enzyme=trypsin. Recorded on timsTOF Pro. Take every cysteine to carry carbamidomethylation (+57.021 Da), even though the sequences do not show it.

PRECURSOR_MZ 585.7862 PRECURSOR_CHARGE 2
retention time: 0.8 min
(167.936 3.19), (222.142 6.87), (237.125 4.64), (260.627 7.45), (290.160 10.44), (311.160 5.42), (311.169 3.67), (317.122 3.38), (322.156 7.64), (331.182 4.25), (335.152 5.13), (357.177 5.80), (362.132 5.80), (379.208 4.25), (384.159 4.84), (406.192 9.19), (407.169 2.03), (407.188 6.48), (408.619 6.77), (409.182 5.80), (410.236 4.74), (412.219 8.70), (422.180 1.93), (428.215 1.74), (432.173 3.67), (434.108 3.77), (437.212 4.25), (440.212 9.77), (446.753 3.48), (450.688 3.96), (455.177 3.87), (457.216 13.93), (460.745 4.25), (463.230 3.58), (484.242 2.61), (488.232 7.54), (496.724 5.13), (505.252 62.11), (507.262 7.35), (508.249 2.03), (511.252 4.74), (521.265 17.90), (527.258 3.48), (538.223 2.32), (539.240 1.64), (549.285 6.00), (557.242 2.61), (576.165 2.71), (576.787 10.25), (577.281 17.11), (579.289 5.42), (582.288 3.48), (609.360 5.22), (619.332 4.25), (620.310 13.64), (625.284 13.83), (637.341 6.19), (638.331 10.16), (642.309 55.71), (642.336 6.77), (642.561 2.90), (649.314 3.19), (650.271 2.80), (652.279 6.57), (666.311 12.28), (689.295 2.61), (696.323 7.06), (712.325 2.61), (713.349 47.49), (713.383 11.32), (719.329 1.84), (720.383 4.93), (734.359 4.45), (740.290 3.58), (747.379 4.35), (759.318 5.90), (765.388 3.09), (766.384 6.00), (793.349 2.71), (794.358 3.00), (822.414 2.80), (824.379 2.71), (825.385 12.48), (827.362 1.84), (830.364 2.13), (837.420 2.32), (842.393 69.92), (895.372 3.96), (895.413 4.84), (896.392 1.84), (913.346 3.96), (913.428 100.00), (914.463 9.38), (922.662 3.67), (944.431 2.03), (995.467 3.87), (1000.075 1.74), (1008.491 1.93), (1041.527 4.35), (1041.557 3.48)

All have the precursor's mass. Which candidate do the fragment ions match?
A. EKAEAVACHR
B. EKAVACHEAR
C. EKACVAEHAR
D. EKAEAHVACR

The answer is D, EKAEAHVACR. Matched b and y ions by option: 8 for A, 5 for B, 5 for C and 13 for D.

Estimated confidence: 0.99
Peak identities: 311.17 (b_3-H2O) | 335.15 (y_2) | 357.18 (y_6++) | 379.21 (internal-AHVA) | 406.19 (y_3) | 409.18 (internal-AEAH) | 437.21 (internal-EAHV) | 440.21 (b_4-H2O) | 457.22 (y_8++) | 488.23 (y_4-NH3) | 505.25 (y_4) | 511.25 (b_5-H2O) | 521.27 (y_9++) | 576.79 (prec-H2O++) | 577.28 (prec-NH3++) | 625.28 (y_5-NH3) | 642.31 (y_5) | 666.31 (b_6) | 696.32 (y_6-NH3) | 713.35 (y_6) | 747.38 (b_7-H2O) | 765.39 (b_7) | 824.38 (y_7-H2O) | 842.39 (y_7) | 895.41 (y_8-H2O) | 896.39 (y_8-NH3) | 913.43 (y_8) | 1041.53 (y_9)